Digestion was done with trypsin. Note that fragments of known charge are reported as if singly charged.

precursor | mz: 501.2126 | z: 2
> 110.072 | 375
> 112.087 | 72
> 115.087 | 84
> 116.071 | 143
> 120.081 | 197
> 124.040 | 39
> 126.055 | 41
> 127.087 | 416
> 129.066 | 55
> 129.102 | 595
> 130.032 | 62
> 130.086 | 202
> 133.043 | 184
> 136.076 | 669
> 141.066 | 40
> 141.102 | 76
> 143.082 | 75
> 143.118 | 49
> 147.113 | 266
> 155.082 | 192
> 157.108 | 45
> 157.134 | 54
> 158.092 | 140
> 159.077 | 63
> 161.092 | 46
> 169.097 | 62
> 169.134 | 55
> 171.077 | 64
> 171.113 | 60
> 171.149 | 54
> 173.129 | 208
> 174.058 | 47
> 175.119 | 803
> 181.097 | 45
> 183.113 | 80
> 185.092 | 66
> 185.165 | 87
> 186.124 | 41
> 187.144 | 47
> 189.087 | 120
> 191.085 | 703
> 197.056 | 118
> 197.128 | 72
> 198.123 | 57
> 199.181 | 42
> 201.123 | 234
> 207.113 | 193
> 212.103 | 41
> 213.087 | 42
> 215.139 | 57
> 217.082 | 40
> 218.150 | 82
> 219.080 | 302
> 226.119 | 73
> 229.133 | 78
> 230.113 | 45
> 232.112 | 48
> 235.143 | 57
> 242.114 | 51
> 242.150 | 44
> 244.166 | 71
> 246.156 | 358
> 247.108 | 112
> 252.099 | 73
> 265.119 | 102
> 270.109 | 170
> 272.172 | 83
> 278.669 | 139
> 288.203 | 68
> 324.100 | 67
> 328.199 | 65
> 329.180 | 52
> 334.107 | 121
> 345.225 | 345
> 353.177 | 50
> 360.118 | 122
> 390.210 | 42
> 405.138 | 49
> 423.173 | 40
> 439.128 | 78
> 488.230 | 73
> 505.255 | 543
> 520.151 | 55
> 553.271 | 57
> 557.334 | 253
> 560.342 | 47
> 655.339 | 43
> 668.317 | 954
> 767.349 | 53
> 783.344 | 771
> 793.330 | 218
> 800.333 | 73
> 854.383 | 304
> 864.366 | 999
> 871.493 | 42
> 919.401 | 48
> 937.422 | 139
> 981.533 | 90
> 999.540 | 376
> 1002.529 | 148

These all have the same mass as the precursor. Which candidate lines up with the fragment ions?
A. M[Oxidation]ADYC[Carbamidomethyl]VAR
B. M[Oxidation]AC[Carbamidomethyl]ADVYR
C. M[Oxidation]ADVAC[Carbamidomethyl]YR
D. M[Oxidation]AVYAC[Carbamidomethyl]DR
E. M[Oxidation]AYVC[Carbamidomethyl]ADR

Result: A, M[Oxidation]ADYC[Carbamidomethyl]VAR. Matched b and y ions stand at 9 for A, 4 for B, 6 for C, 4 for D and 4 for E.

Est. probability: 0.99
Assignments: 112.09 imm. R-NH3; 133.04 imm. C(cam); 136.08 imm. Y; 155.08 b2-CH4SO; 157.11 y1-H2O; 158.09 y1-NH3; 175.12 y1; 191.09 a2; 219.08 b2; 229.13 y2-NH3; 246.16 y2; 270.11 b3-CH4SO; 328.20 y3-NH3; 334.11 b3; 345.23 y3; 423.17 YC[Carbamidomethyl]V internal; 439.13 DYC[Carbamidomethyl] internal; 488.23 y4-NH3; 505.26 y4; 668.32 y5; 783.34 y6; 854.38 y7